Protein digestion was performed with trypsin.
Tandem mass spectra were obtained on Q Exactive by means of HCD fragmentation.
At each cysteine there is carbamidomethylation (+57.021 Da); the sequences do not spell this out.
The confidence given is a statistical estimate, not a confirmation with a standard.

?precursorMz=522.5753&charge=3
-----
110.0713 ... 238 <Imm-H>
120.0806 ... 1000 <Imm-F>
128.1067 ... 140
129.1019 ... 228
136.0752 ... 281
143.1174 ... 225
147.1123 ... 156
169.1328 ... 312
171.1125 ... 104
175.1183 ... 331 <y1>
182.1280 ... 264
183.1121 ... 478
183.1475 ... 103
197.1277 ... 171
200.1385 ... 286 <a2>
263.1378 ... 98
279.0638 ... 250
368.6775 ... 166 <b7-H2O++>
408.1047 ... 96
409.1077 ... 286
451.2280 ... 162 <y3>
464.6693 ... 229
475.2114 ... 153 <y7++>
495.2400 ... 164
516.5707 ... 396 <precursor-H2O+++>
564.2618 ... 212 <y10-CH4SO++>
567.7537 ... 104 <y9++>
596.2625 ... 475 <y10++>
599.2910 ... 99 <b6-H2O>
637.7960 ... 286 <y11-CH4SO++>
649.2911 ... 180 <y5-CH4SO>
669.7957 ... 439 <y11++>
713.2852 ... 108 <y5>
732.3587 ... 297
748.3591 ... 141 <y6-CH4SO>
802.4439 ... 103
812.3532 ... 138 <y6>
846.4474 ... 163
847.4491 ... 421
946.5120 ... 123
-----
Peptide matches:
- QVFGNAHVM[Oxidation]N[Deamidated]FER	secure
Modified residues: oxidation on M9 and deamidation on N10 | Precursor error: -3.3 ppm | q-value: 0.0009 | Measured neutral mass: 1564.704 Da | Order not fixed by the main ion series: Q1-V2, N5-A6, M9-N10, F11-E12